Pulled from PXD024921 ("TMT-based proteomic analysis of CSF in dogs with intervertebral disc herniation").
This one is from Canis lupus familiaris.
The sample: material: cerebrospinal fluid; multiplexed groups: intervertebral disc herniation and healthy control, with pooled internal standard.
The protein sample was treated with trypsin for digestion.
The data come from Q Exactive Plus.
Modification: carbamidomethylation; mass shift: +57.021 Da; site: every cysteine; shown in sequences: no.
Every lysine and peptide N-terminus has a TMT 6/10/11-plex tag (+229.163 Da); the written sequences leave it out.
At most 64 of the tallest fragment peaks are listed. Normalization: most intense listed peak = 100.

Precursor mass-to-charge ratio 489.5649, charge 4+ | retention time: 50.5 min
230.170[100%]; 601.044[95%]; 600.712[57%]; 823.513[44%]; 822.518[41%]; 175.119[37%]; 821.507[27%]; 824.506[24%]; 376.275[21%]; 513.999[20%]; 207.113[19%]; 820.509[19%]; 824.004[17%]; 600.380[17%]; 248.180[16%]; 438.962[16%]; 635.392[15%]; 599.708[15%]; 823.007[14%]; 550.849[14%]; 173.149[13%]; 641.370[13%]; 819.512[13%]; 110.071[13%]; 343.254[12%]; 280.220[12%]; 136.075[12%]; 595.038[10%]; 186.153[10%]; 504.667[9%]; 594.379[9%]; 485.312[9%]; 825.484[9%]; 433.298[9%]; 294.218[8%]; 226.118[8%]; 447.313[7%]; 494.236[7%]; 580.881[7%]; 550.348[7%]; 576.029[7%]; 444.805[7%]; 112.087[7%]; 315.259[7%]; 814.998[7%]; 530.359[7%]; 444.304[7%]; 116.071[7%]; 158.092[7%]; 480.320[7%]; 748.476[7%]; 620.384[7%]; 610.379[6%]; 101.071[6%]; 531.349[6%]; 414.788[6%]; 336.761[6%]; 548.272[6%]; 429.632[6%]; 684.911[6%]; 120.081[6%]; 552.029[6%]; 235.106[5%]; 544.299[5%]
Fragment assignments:
ion	m/z
y1+ +R	175.119
y5+	641.370
y9++	684.911
b1++ +K	294.218
b3++ +LQ	414.788
b5+++ +EK	438.962
b7+++ +PQ	513.999
b9+++ +IQ	594.379
y1-NH3+	158.092
precursor-NH3++++	485.312
imm. Q	101.071
imm. R-NH3	112.087
tag ion	230.170
Peptide matches:
  KLQEKPQIQR | fairly confident, 90%
PTMs: only the fixed ones
Elemental formula: C79[13C]12H158N21[15N]3O22
Calculated monoisotopic mass: 1954.2296 Da
Error: +0.4 ppm
Explained intensity: 25%
Cleavages seen: 5 of 9
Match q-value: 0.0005
Order not shown by the fragments: L2-Q3, E4-K5, P6-Q7, I8-Q9